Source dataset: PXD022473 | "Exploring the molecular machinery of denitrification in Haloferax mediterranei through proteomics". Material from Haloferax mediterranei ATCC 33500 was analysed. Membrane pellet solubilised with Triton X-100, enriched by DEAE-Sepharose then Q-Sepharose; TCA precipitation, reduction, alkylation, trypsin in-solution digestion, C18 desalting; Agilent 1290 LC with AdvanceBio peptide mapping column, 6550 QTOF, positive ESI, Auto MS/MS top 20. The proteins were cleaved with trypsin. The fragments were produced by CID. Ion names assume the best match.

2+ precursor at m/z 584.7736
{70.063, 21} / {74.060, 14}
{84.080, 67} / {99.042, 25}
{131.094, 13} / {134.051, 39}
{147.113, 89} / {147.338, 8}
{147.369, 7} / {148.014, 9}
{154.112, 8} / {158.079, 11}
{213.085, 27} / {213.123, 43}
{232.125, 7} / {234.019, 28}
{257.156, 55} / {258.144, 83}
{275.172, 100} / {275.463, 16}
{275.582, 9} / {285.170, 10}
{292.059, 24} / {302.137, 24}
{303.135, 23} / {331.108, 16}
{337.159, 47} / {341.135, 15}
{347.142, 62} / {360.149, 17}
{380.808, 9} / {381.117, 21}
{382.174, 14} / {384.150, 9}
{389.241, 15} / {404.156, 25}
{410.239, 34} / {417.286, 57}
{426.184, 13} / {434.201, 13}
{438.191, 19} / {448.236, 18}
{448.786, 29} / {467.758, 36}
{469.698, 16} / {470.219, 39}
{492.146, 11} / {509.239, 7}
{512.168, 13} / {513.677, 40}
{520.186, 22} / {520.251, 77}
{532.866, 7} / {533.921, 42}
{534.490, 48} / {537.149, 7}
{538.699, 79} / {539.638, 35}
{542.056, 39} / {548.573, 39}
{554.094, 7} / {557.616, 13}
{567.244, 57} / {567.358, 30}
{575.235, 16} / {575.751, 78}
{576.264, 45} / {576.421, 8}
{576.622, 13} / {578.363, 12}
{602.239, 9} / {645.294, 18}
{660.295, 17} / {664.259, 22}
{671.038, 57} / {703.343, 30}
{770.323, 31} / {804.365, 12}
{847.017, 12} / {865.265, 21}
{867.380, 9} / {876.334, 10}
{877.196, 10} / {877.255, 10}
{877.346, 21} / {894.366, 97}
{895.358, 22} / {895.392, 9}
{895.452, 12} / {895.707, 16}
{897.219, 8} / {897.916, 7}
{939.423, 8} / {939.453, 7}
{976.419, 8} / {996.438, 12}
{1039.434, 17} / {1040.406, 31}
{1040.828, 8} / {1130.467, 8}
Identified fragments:
y1 147.113
y2 275.172
y4 509.239
y7 867.380
y7++ 434.201
y9++ 520.251
b3 302.137
b6 660.295
b8 894.366
y2-NH3 258.144
b2-H2O 213.085
b8-H2O 876.334
b8-NH3 877.346
precursor-H2O++ 575.751
precursor-NH3++ 576.264
immonium P 70.063
immonium T 74.060
immonium K-NH3 84.080
Rank 1: ETAPNFPDQK + a sodium ion in place of a proton (+21.982 Da) (site open)
Confidence: 0.70